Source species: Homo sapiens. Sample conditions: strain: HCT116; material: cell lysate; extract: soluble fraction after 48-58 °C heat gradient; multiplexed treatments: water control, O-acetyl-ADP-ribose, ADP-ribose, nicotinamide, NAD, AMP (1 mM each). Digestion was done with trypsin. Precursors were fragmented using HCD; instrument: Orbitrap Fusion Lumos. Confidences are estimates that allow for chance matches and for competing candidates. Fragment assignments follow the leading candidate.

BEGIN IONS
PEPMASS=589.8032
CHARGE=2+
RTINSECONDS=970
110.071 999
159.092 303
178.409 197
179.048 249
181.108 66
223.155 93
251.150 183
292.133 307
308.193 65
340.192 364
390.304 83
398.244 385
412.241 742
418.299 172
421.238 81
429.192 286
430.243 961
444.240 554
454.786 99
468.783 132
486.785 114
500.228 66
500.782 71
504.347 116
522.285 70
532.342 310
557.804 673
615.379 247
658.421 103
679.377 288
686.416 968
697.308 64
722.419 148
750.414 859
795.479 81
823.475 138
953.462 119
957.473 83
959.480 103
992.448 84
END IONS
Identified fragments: 179.048 = y1 +C[Carbamidomethyl], 292.133 = y2 +L, 429.192 = y3 +H, 500.228 = y4 +A, 418.299 = b1 +[TMTpro]-I, 532.342 = b2 +N, 679.377 = b3 +M[Oxidation], 750.414 = b4 +A, 444.240 = b5++ +H, 500.782 = b6++ +L, 697.308 = y6-CH4SO, 615.379 = b3-CH4SO, 686.416 = b4-CH4SO, 823.475 = b5-CH4SO, 390.304 = a1, 504.347 = a2, 722.419 = a4, 557.804 = parent-CH4SO++, 110.071 = Imm-H
Peptide call: [TMTpro]-INM[Oxidation]AHLC[Carbamidomethyl] (99%)
Chemical formula: C43[13C]7H84N12[15N]2O14S2
Monoisotopic mass: 1177.5908 Da
Matched intensity: 60%
Measured neutral mass: 1177.592 Da
Peptide ends: one end was not made by the enzyme